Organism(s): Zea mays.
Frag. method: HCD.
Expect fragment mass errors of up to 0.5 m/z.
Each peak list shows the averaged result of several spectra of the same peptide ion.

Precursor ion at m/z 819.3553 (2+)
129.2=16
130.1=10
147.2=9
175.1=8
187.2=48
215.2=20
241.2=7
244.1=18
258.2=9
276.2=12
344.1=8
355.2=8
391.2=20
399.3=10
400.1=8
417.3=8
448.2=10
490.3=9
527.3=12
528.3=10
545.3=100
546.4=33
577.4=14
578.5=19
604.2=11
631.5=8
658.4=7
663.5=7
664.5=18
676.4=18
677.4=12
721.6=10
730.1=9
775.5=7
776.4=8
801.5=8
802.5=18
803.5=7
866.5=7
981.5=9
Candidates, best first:
* TLEENEM[+15.9949]VMPGDEK (0.99)
PTMs: oxidation on M7 | Chemical formula: C66H108N16O28S2 | Theoretical neutral mass: 1636.6960 Da | Stretches of unproven order: T1-L2, E4-M7
Marked peaks:
147.2  y1
276.2  y2
391.2  y3
448.2  y4
545.3  y5
676.4  y6
775.5  y7
215.2  b2
344.1  b3
129.2  y1-H2O
258.2  y2-H2O
527.3  y5-H2O
658.4  y6-H2O
187.2  a2
546.4  y5 M+1